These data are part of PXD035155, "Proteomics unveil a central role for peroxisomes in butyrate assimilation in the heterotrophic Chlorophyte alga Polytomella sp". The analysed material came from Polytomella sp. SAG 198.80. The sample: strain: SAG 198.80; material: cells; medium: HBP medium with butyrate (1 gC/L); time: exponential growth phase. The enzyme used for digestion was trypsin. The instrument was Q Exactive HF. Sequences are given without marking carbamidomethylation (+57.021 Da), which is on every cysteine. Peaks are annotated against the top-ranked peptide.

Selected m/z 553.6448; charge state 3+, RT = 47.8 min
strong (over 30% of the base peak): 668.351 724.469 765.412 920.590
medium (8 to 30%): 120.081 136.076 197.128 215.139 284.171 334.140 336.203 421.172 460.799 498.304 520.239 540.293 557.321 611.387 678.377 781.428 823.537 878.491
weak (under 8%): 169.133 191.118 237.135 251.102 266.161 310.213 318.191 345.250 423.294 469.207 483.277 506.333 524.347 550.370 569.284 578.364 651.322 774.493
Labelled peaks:
mz,ion
120.081,F immonium
136.076,Y immonium
169.133,internal PV-CO
197.128,internal PV
215.139,a2
266.161,y2-H2O
284.171,y2
310.213,internal PVL
334.140,internal FAD
423.294,internal PVLL
460.799,y8^2
498.304,y4
524.347,internal PVLLT
611.387,y5
724.469,y6
823.537,y7
920.590,y8
Shortlist:
1) EIFADYPVLLTLHK: 90%
PTMs: none
Formula: C80H123N17O21
Theoretical neutral mass: 1657.9079 Da
Mass error: +2.8 ppm
Share of listed intensity explained: 55%
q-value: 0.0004
Stretches of unproven order: E1-Y6, T11-L12, H13-K14